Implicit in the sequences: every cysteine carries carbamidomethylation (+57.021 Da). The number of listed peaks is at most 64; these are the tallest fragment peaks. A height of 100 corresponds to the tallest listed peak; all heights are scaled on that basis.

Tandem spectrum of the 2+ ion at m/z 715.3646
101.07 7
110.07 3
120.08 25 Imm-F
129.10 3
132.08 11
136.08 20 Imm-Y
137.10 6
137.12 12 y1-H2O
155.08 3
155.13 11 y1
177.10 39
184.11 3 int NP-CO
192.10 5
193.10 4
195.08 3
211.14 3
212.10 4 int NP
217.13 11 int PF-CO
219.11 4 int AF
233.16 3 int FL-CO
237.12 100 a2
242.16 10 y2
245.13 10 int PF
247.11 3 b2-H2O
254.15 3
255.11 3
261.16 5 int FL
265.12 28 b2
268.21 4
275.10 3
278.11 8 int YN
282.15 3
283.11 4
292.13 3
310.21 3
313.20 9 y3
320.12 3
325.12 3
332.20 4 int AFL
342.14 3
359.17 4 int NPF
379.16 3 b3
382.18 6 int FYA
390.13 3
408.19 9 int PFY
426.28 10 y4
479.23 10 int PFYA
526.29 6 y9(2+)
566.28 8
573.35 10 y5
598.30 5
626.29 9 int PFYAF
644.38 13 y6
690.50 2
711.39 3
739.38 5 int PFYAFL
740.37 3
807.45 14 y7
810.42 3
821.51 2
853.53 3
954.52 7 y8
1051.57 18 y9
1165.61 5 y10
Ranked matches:
1) TYNPFYAFLASK[Label:13C(6)15N(2)] (prob. 99%)
Modifications: a heavy SILAC label on K12 | Formula: C64[13C]6H96N12[15N]2O18 | Mass error: -1.6 ppm | Bond coverage: 10 of 11 | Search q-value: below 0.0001 | Protein: Nucleolar MIF4G domain-containing protein 1 (NOM1, Q5C9Z4) | Protein positions: 702-713 | Protein's organism: Homo sapiens | Precursor neutral mass: 1428.715 Da | Stretches of unproven order: T1-Y2

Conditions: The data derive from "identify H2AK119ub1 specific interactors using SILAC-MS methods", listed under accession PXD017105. This one is from Homo sapiens. The proteins were cleaved with trypsin. Mass spectrometer: Q Exactive. Fragmentation method: HCD.